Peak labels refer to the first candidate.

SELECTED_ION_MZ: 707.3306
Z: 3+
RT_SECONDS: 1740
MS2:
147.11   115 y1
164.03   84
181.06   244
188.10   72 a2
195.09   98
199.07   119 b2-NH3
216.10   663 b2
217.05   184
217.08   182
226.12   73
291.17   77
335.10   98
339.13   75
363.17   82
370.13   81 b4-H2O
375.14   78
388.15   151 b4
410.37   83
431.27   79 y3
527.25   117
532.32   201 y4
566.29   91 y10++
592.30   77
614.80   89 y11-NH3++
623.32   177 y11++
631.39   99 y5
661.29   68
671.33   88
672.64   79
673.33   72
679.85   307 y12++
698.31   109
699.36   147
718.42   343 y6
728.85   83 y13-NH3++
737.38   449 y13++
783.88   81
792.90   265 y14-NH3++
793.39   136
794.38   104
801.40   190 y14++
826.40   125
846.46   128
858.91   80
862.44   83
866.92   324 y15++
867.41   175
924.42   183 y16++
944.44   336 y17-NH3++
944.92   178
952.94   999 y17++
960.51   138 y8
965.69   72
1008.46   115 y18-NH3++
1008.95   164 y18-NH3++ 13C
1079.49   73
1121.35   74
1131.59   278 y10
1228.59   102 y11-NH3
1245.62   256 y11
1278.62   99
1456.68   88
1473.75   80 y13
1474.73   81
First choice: SQGDMQDLNGNNQSVTRQK
Chance of being right: 0.99
Runners-up: none close
Chemical formula: C82H138N30O34S
Backbone bonds with an ion: 14 of 18
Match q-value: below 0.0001
From protein: Signal transducer and activator of transcription 3 (Stat3, P42227)
Position in protein: 181-199
Observed mass: 2118.970 Da

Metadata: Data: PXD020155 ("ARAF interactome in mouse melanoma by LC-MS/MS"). The sample material stems from Mus musculus. Recorded for this sample: strain: NRAS-mutated mouse melanoma cells; material: cultured melanoma cells; medium: HAM F-12 with 10% fetal bovine serum; extract: anti-ARAF immunoprecipitation, on-bead tryptic digest. Digestion: trypsin. Setup: Q Exactive HF-X, HCD.